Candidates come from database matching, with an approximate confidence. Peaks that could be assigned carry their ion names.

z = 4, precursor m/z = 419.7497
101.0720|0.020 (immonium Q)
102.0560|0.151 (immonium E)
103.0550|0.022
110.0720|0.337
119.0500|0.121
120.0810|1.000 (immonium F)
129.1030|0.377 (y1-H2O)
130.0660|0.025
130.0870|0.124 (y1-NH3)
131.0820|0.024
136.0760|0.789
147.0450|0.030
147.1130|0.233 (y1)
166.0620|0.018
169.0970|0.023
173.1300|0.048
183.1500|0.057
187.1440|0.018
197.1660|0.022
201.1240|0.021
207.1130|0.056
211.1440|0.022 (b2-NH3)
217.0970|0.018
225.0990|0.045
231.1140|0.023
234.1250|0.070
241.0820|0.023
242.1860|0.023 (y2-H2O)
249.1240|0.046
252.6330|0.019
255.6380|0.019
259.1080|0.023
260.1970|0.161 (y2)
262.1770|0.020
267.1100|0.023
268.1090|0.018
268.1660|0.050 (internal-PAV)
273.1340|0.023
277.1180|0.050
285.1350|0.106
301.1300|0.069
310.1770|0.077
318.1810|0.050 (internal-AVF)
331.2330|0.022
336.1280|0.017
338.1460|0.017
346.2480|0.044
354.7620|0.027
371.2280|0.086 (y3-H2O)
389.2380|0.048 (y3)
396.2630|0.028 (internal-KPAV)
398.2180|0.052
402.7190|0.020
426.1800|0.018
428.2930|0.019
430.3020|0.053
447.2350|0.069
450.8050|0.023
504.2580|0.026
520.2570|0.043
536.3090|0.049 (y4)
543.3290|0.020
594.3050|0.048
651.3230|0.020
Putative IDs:
  KVLKPAVFQEFELK (probable)
Molecular formula: C81H130N18O20
Calculated mass: 1674.9709 Da
Share of listed intensity explained: 46%
Cleavages seen: 4 of 13
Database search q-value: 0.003
From protein: NADH-cytochrome b5 reductase 1 (cbr1, Q7RXL1)
Residues: 56-69
Taxon: Neurospora crassa
Precursor neutral mass: 1674.970 Da

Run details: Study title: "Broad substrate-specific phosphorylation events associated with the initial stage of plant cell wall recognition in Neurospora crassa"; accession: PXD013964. Derived from Neurospora crassa. Experimental condition: strain: FGSC 2489; genotype: wild type; medium: Vogel's salts, pre-grown on 2% sucrose; treatment: cellobiose; dose: 0.5%; time: 2 minute. Peptides were generated by digestion with trypsin. Acquisition was done on Q Exactive.